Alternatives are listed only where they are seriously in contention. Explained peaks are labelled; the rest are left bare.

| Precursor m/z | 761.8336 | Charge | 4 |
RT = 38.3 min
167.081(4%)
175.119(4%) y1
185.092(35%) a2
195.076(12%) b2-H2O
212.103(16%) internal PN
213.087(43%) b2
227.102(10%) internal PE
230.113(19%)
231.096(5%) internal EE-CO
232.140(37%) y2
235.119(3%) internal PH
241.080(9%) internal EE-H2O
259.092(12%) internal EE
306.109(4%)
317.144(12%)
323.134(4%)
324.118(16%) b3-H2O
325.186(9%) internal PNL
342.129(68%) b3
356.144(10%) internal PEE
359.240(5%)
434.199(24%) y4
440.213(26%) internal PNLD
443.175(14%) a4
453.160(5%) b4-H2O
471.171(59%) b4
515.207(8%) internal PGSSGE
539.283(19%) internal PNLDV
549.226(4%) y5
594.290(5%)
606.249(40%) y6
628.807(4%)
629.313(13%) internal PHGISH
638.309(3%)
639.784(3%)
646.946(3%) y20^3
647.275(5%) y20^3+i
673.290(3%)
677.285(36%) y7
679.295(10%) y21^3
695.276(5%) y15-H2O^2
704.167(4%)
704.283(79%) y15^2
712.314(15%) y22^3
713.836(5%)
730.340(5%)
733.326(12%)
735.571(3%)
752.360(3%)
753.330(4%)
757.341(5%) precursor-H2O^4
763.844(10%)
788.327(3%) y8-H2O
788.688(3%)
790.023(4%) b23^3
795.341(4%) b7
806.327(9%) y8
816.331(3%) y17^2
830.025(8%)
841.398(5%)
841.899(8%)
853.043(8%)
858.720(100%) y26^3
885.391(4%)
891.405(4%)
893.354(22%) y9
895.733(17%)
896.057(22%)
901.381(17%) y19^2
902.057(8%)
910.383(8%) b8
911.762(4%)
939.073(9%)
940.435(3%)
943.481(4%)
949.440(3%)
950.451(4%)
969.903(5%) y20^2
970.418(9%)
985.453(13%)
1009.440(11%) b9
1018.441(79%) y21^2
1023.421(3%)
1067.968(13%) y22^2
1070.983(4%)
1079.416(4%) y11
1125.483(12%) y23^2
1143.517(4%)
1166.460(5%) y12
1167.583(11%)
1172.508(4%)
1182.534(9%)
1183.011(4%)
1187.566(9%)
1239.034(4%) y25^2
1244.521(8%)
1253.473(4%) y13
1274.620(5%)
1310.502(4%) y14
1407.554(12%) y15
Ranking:
  DPEEPNLDVPHGISHPGSSGESEAGDSDGR (very high)
Formula: C123H186N38O53
Calculated monoisotopic mass: 3043.3027 Da
Matched intensity: 76%
Protein: Protein HEXIM2 (HEXIM2, Q96MH2)
Protein positions: 152-181
Organism: Homo sapiens
Residues whose order the peaks leave open: D1-P2, N6-L7, G12-I13, S14-H15, G20-E21, S27-D28

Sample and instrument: The sample originates from Homo sapiens. Peptides were produced with trypsin as the protease. Fragmentation | HCD.